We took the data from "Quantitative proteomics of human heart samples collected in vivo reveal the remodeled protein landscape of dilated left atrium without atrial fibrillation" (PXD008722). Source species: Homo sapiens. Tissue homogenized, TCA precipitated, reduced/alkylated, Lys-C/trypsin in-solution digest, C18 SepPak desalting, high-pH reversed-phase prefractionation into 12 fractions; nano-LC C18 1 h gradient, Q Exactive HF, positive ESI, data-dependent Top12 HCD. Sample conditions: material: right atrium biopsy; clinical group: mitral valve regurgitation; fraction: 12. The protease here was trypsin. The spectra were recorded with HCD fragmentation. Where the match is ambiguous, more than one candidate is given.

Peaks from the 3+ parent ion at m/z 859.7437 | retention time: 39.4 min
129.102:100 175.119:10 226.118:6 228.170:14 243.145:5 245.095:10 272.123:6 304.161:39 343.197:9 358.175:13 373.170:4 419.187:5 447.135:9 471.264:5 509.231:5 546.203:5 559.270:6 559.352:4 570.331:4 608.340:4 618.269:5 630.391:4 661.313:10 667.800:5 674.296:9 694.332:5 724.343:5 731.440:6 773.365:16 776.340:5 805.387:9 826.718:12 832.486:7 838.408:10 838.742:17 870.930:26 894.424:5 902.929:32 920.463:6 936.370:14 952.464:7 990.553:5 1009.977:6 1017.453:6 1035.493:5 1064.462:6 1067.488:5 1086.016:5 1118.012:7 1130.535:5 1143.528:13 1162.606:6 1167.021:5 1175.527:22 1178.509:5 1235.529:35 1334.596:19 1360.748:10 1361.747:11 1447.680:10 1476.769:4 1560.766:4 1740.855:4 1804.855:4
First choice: VKDTDDVPM(+15.99)ILVGNKC(+57.02)DLEDER [99%]
PTMs: oxidation on M9 and carbamidomethylation on C16 | Theoretical neutral mass: 2576.2098 Da | Share of listed intensity explained: 69% | Bonds covered: 19 of 21 | Neutral mass: 2576.209 Da
Matched peaks:
129.102 100 unassigned
175.119 10 y1
226.118 6 unassigned
228.170 14 b2
243.145 5 int(NK)
245.095 10 int(PM(+15.99))
272.123 6 unassigned
304.161 39 y2
343.197 9 b3
358.175 13 unassigned
373.170 4 unassigned
419.187 5 y3
447.135 9 int(DTDD)
471.264 5 int(PM(+15.99)IL)
509.231 5 b9^2+
546.203 5 unassigned
559.270 6 b5
559.352 4 unassigned
570.331 4 int(PM(+15.99)ILV)
608.340 4 unassigned
618.269 5 y10^2+
630.391 4 unassigned
661.313 10 y5
667.800 5 y11^2+
674.296 9 b6
694.332 5 unassigned
724.343 5 y12^2+
731.440 6 unassigned
773.365 16 b7
776.340 5 y6
805.387 9 unassigned
826.718 12 y21^3+
832.486 7 unassigned
838.408 10 prec-64^3+
838.742 17 prec-64^3+ isotope
870.930 26 y15-64^2+
894.424 5 y15-17^2+
902.929 32 y15^2+
920.463 6 y16-64^2+
936.370 14 y7
952.464 7 y16^2+
990.553 5 unassigned
1009.977 6 y17^2+
1017.453 6 b9
1035.493 5 y18-64^2+
1064.462 6 y8
1067.488 5 y18^2+
1086.016 5 y19-64^2+
1118.012 7 y19^2+
1130.535 5 b10
1143.528 13 y20-64^2+
1162.606 6 unassigned
1167.021 5 y20-17^2+
1175.527 22 y20^2+
1178.509 5 y9
1235.529 35 y10
1334.596 19 y11
1360.748 10 unassigned
1361.747 11 unassigned
1447.680 10 y12
1476.769 4 unassigned
1560.766 4 y13
1740.855 4 y15-64
1804.855 4 y15